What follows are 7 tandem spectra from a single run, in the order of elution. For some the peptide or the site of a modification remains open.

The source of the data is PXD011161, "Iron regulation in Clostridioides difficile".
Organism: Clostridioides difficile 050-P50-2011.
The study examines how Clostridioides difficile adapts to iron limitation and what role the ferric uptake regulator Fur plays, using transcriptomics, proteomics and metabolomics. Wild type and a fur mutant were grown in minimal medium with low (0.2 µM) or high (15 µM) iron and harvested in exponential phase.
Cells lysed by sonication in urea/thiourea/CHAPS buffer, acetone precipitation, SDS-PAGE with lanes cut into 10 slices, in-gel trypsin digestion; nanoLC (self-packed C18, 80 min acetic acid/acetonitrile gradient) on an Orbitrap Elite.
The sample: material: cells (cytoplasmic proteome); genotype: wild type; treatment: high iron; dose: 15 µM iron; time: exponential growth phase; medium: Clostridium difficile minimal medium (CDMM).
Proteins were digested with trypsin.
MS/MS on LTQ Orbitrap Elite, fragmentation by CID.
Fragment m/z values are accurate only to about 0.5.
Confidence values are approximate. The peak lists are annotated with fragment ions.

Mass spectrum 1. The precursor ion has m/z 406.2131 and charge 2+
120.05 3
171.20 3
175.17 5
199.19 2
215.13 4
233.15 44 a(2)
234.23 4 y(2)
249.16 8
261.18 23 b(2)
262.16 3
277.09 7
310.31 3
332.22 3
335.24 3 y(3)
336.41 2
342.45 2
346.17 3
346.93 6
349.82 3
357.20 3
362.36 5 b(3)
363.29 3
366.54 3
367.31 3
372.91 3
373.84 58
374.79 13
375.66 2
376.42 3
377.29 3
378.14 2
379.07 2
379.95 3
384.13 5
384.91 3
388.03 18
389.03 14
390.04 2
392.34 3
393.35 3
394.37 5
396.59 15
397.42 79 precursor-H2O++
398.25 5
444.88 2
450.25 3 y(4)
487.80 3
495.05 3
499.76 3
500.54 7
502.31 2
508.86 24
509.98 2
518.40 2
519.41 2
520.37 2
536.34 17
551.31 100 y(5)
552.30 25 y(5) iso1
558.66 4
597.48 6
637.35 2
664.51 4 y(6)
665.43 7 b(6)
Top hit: FITDTSK (favoured, 75%) or something unlisted (outside chance, 25%)

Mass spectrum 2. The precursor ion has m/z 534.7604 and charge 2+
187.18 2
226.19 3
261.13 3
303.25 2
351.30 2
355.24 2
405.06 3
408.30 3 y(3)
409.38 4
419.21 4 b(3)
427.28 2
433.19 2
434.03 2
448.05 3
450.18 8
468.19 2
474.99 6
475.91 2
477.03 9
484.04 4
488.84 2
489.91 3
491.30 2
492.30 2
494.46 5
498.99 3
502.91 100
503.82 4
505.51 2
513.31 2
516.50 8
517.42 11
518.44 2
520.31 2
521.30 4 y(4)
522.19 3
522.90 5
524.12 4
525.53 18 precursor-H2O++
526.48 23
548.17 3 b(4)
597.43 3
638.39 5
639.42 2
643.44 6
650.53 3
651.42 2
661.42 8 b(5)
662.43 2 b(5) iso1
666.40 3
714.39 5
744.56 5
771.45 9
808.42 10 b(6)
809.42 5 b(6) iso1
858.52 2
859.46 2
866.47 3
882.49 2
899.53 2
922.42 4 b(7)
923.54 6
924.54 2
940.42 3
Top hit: RM(ox)DEIFNK (favoured, 70%) or something unlisted (outside chance, 30%)

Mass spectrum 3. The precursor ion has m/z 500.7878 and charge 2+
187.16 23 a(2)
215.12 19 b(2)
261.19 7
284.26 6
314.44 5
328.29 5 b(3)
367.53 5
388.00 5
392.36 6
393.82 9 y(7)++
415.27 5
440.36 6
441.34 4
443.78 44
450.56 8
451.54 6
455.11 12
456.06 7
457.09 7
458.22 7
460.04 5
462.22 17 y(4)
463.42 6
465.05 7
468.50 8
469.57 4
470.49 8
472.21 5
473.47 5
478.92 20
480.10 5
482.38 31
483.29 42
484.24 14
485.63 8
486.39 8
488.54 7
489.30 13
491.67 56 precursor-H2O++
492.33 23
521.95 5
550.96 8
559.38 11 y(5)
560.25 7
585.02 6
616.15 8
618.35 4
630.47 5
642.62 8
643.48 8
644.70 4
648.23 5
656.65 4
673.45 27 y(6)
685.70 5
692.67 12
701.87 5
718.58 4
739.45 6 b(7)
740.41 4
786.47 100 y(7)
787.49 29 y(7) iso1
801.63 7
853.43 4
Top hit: TIINPSLDK (favoured, 80%) or something unlisted (outside chance, 20%)

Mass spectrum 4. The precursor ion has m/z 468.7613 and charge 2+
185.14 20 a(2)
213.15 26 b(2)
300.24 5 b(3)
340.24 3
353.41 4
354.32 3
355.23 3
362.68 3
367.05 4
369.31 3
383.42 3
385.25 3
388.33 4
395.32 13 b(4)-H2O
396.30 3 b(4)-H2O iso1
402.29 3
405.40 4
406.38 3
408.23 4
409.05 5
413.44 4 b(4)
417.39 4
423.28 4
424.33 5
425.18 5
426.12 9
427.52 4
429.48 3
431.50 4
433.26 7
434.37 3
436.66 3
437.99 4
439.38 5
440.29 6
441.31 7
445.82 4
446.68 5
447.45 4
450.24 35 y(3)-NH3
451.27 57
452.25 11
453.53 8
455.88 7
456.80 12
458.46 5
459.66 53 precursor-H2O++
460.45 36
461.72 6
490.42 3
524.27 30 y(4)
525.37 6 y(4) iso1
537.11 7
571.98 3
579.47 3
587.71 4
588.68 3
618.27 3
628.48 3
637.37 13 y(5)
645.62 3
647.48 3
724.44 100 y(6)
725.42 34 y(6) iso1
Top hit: LVSLGYER (outside chance, 30%) or something unlisted (favoured, 70%)

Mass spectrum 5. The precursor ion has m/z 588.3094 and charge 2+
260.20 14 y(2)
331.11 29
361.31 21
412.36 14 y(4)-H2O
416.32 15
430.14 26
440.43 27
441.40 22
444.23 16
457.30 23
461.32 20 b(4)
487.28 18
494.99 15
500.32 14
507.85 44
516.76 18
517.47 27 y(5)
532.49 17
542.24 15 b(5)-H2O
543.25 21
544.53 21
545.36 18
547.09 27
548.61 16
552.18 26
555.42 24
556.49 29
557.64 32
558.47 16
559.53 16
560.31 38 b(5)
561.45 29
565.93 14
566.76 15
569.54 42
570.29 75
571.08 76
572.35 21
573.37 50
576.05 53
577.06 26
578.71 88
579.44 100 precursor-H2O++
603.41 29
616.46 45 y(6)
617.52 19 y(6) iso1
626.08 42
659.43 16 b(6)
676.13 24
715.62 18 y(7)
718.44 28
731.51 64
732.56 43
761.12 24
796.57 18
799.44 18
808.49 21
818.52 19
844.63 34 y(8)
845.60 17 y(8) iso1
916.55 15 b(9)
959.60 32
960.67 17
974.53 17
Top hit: DSEEVVSVAIK (probable, 95%)

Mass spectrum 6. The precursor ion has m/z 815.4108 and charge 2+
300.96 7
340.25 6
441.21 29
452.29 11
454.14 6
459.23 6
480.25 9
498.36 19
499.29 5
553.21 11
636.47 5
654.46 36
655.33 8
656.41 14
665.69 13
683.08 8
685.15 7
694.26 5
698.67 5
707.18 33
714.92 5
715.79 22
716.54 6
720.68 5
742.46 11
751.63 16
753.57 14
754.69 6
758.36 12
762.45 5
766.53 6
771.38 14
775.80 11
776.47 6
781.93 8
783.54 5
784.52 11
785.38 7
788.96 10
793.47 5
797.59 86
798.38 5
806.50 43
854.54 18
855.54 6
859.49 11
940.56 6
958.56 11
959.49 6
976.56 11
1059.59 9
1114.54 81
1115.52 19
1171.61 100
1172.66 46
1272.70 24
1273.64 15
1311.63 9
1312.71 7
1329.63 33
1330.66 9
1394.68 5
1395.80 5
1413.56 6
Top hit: unassigned

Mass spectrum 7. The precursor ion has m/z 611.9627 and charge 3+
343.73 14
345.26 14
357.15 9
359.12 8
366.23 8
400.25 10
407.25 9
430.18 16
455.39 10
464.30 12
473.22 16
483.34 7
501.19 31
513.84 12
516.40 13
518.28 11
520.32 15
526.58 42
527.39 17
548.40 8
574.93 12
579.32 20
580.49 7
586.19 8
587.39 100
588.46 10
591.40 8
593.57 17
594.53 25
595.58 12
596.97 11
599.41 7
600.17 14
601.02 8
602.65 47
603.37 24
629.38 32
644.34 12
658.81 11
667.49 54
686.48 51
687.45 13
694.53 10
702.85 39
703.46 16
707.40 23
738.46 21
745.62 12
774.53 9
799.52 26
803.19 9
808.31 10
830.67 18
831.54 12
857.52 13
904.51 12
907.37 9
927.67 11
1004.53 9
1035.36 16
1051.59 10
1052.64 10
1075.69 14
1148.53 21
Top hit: unknown